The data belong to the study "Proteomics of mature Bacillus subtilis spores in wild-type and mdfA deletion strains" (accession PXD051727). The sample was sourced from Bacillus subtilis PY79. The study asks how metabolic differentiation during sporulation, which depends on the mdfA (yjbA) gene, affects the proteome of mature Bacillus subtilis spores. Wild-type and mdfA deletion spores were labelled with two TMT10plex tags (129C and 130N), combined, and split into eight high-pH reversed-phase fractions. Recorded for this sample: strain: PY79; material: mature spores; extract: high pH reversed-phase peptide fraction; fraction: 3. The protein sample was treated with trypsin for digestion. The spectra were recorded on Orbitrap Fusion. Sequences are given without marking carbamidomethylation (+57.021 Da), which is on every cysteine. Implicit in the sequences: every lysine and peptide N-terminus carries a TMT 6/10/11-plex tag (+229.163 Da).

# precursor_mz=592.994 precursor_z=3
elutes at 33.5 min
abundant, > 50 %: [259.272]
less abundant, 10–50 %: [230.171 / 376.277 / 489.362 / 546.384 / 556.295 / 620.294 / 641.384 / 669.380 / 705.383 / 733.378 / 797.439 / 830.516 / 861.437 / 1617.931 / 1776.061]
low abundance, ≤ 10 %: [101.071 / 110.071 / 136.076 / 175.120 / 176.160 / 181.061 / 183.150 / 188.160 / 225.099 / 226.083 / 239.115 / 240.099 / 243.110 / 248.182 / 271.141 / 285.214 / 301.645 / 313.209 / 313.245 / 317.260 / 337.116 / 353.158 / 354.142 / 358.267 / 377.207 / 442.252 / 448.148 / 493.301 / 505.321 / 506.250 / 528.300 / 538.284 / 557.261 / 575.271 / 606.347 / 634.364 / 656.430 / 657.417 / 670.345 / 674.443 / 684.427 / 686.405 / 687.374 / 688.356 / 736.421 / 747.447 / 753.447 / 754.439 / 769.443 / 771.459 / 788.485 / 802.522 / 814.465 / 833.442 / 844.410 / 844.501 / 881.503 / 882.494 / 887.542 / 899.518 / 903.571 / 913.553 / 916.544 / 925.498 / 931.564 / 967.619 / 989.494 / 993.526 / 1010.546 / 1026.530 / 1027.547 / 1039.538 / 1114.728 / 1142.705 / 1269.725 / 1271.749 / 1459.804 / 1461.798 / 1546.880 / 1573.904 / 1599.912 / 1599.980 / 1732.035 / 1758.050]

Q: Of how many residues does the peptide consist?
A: The peptide has 11 residues.

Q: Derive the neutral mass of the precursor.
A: Using (m/z − 1.00728) × 3, the mass is 1775.960 Da.

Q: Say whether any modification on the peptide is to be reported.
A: Yes, oxidation on M1.

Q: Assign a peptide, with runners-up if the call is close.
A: M(+15.99)ENIQQNQGLK
Chance of being right: 99%

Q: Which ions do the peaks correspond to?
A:
101.071: imm Q
230.171: cleaved tag
358.267: y1-H2O
376.277: y1
377.207: b1
442.252: b2-CH4SO
489.362: y2
506.250: b2
546.384: y3
556.295: b3-CH4SO
620.294: b3
656.430: y4-H2O
657.417: y4-NH3
669.380: b4-CH4SO
674.443: y4
705.383: a4
733.378: b4
771.459: y5-NH3
788.485: y5
797.439: b5-CH4SO
833.442: a5
844.410: b5-NH3
861.437: b5
899.518: y6-NH3
916.544: y6
925.498: b6-CH4SO
989.494: b6
1039.538: b7-CH4SO
Likely co-fragmented peptide: KGGETPIEEK, 3+, precursor 592.35. Ions: y2 505.321, y3 634.364, y4 747.447, b4 830.516, y5 844.501, b5 931.564